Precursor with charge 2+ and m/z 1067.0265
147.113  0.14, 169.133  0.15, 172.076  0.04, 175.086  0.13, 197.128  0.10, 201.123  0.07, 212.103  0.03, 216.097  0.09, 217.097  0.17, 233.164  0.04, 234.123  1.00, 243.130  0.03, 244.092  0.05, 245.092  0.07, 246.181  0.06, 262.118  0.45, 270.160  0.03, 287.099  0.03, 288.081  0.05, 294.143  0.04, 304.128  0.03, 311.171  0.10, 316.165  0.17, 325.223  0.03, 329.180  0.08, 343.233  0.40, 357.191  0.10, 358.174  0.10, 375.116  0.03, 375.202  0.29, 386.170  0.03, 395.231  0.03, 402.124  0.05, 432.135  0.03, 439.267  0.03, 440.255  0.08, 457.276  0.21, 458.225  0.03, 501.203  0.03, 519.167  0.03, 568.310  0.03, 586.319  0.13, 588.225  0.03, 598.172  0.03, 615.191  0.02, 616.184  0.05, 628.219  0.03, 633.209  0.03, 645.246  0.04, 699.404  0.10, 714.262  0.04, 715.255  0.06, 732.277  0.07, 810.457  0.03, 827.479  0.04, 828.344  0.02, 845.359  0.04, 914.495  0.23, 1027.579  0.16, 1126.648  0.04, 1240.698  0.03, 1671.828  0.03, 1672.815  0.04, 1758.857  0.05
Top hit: NFLSGSD(+57.02)DNVISQIENPVK
Assignment confidence: toss-up
Runners-up: NFLSGSDD(+57.02)NVISQIENPVK - long shot
Observed mass: 2132.038 Da
Labelled peaks under the best match:
mz,ion
147.113,y1
169.133,int. PV-CO
197.128,int. PV
201.123,int. LS
212.103,int. NP
216.097,int. SQ
234.123,a2
244.092,int. EN
245.092,b2-NH3
246.181,y2
262.118,b2
288.081,int. D(+57.02)D
311.171,int. NPV
325.223,y3-H2O
329.180,int. ISQ
343.233,y3
357.191,b3-H2O
358.174,b3-NH3
375.116,int. SD(+57.02)D
375.202,b3
402.124,int. D(+57.02)DN
432.135,int. GSD(+57.02)D
439.267,y4-H2O
440.255,y4-NH3
457.276,y4
458.225,int. SQIE
568.310,y5-H2O
586.319,y5
699.404,y6
914.495,y8
1027.579,y9
1126.648,y10
1240.698,y11
1671.828,y15
1758.857,y16

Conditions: Digestion was done with trypsin. The fragments were produced by HCD.